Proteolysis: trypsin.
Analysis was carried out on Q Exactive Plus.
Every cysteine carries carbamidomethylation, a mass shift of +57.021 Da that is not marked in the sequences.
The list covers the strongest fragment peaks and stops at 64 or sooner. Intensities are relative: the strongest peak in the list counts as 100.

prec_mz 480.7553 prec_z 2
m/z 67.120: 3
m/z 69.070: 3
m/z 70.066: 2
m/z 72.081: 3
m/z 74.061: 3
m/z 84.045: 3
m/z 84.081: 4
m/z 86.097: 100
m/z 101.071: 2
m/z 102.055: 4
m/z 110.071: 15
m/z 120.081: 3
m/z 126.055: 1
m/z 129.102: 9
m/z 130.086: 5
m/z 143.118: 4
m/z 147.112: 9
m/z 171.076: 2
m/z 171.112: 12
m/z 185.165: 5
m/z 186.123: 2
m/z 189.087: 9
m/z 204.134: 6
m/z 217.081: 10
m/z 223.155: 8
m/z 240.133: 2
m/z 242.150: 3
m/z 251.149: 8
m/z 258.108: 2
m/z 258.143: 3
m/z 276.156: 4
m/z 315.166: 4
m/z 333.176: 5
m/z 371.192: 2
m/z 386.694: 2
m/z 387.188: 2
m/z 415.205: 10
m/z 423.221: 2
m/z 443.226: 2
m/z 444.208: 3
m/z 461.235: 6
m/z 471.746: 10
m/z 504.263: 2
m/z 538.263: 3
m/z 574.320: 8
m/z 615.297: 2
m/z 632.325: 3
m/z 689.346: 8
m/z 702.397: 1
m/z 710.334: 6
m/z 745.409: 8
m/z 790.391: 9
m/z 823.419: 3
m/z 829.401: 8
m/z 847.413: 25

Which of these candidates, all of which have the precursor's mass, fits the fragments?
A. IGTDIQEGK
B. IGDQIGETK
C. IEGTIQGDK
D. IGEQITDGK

A.

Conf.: 0.99
Peak assignments:
- 86.10: imm. L/I
- 847.41: y8
- 171.11: b2
- 415.21: y8-H2O 2+
- 217.08: int. TD
- 471.75: parent-H2O 2+
- 129.10: y1-H2O
- 189.09: int. TD-CO
- 147.11: y1
- 790.39: y7
- 574.32: y5
- 829.40: y8-H2O
- 689.35: y6
- 204.13: y2
- 461.24: y4
- 333.18: y3
- 130.09: y1-NH3
- 143.12: a2
- 84.08: imm. K-NH3
- 102.06: imm. E
- 315.17: y3-H2O
- 84.05: imm. E-H2O
- 444.21: y4-NH3
- 74.06: imm. T
- 242.15: int. IQ
- 387.19: b4
- 386.69: y7-H2O 2+
- 371.19: int. IQE
- 101.07: imm. Q
- 443.23: y4-H2O
- 258.11: int. QE
- 186.12: y2-H2O
Further peaks fit a co-eluting peptide: HLTGEFEK [z=2] - b2 251.15, y2 276.16, y3 423.22, b5 538.26, y6 710.33, y7 823.42